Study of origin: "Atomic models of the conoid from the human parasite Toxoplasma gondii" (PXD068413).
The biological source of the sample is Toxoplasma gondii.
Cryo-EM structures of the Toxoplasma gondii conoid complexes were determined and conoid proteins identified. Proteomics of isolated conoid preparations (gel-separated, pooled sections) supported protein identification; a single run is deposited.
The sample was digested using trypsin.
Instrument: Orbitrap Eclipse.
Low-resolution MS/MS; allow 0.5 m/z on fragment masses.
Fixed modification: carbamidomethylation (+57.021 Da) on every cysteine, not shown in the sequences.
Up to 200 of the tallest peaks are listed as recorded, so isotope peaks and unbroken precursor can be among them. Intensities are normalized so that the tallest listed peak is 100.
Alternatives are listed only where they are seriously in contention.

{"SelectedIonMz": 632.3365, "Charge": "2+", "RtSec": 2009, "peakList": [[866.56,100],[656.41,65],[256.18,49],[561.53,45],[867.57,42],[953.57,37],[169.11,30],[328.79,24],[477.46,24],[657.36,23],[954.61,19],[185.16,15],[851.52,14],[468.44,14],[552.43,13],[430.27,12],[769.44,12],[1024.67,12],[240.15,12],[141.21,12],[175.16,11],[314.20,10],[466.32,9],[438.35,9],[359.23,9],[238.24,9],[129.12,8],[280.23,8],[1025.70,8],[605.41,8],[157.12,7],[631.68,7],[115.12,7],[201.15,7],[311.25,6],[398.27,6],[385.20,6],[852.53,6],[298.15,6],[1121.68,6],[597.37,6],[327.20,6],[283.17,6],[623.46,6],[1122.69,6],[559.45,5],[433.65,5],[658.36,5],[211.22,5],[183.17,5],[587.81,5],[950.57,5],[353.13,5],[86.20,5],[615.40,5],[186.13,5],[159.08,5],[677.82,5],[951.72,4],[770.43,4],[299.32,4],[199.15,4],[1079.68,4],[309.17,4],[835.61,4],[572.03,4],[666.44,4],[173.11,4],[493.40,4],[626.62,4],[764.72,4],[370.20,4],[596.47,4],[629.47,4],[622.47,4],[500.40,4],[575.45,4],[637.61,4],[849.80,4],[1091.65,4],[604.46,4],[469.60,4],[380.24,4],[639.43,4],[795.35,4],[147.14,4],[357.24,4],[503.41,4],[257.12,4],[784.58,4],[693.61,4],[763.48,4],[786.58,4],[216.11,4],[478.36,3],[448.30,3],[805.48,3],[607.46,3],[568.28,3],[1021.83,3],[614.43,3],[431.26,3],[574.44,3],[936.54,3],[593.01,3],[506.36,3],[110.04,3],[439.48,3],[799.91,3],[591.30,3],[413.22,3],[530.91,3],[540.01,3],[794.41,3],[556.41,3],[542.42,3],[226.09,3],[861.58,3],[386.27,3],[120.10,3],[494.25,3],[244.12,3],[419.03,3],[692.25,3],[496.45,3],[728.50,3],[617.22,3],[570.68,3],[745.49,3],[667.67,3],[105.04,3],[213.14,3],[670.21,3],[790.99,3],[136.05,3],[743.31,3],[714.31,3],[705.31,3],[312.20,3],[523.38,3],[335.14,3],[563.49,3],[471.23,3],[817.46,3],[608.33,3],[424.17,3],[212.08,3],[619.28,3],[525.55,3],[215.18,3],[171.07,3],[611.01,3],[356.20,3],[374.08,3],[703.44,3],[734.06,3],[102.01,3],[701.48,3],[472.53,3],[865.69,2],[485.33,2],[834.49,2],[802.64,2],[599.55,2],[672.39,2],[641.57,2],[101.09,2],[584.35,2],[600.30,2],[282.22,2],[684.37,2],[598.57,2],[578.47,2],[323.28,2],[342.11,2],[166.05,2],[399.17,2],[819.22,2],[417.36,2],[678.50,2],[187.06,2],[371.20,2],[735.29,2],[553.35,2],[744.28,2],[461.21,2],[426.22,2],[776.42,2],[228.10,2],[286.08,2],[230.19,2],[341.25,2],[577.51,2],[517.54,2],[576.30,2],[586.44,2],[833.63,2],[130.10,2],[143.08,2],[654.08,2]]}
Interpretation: AAPASPLPEAPSR, 99%
Theoretical neutral mass: 1262.6619 Da | Precursor mass error: -2.7 ppm | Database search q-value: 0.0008 | Protein: Uncharacterized protein (TGME49_314265, S8G2Q6) | Taxon: Toxoplasma gondii | Observed mass: 1262.658 Da
Peak assignments:
- 175.16: y1
- 359.23: y3
- 430.27: y4
- 656.41: y6
- 328.79: y6^2+
- 769.44: y7
- 866.56: y8
- 953.57: y9
- 477.46: y9^2+
- 1024.67: y10
- 561.53: y11^2+
- 143.08: b2
- 240.15: b3
- 311.25: b4
- 398.27: b5
- 834.49: b9
- 468.44: y9-H2O^2+
- 552.43: y11-H2O^2+
- 380.24: b5-H2O
- 115.12: a2
- 283.17: a4
- 370.20: a5
- 86.20: imm. L/I
- 431.26: y4 isotope
- 657.36: y6 isotope
- 770.43: y7 isotope
- 867.57: y8 isotope
- 954.61: y9 isotope
- 1025.70: y10 isotope